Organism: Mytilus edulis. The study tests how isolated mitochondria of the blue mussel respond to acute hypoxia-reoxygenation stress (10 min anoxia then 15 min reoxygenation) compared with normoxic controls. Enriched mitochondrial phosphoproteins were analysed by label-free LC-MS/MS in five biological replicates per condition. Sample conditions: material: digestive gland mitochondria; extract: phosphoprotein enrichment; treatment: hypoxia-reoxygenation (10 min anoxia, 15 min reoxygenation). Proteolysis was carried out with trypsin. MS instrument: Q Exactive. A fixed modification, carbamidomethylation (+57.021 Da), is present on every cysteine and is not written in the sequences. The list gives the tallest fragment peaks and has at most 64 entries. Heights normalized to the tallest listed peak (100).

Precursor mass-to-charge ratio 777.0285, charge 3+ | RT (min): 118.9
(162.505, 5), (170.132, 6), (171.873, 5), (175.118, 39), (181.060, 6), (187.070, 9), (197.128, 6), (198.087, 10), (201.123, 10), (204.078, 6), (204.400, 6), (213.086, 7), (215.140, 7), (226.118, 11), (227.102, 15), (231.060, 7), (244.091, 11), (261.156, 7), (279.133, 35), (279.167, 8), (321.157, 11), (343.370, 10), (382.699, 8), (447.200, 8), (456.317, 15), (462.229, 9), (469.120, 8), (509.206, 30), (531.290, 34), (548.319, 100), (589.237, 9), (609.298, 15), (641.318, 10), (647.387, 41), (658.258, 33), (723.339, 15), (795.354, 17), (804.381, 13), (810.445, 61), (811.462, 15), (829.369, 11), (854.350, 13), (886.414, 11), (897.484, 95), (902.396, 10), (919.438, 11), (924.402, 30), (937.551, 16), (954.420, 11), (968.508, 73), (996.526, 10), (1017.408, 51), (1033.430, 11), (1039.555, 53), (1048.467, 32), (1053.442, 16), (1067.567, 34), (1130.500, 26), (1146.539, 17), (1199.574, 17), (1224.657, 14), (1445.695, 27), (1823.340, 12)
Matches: {"YDQHNPFDICAASYVPIYR": "99%"}
Mods: only the fixed ones
Molecular formula: C106H149N27O31S
Calculated mass: 2328.0634 Da
Mass error: +0.1 ppm
Matched intensity: 54%
Bonds covered: 11 of 18
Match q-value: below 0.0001
Order taken from the database: Y1-N5, P6-F7, P16-Y18
Assignments: 175.118: y1 | 197.128: int(VP) | 244.091: int(DQ) | 321.157: y2-NH3 | 509.206: b8^2 | 531.290: y4-NH3 | 548.319: y4 | 647.387: y5 | 658.258: b5 | 810.445: y6 | 897.484: y7 | 902.396: b7 | 968.508: y8 | 1017.408: b8 | 1039.555: y9 | 1130.500: b9 | 1199.574: y10